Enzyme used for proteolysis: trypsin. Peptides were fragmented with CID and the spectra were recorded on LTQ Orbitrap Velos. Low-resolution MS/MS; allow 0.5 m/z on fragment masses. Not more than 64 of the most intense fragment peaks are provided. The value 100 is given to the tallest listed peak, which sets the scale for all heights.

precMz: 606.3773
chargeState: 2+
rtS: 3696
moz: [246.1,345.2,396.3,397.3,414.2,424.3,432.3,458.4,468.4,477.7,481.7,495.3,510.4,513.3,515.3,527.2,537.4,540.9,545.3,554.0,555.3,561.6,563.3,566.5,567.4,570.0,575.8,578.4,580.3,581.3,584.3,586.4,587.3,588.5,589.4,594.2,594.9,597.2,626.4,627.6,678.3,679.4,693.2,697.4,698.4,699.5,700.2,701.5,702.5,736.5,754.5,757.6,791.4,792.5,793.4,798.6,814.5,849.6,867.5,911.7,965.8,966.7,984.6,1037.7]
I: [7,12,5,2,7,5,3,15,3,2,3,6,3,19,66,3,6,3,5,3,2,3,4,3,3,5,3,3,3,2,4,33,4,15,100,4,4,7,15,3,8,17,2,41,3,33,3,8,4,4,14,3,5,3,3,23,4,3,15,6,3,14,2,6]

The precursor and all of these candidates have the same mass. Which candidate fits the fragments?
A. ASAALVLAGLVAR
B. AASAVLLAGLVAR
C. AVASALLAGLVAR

A
Matched b and y ions per candidate: 17 for A, 14 for B and 13 for C.

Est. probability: 0.99
Peaks accounted for:
| m/z | ion |
|---|---|
| 246.1 | y2 |
| 345.2 | y3 |
| 396.3 | b5-H2O |
| 414.2 | b5 |
| 458.4 | y4 |
| 495.3 | b6-H2O |
| 513.3 | b6 |
| 515.3 | y5 |
| 586.4 | y6 |
| 587.3 | y6+i |
| 626.4 | b7 |
| 679.4 | b8-H2O |
| 697.4 | b8 |
| 698.4 | b8+i |
| 699.5 | y7 |
| 736.5 | b9-H2O |
| 754.5 | b9 |
| 798.6 | y8 |
| 849.6 | b10-H2O |
| 867.5 | b10 |
| 911.7 | y9 |
| 966.7 | b11 |
| 1037.7 | b12 |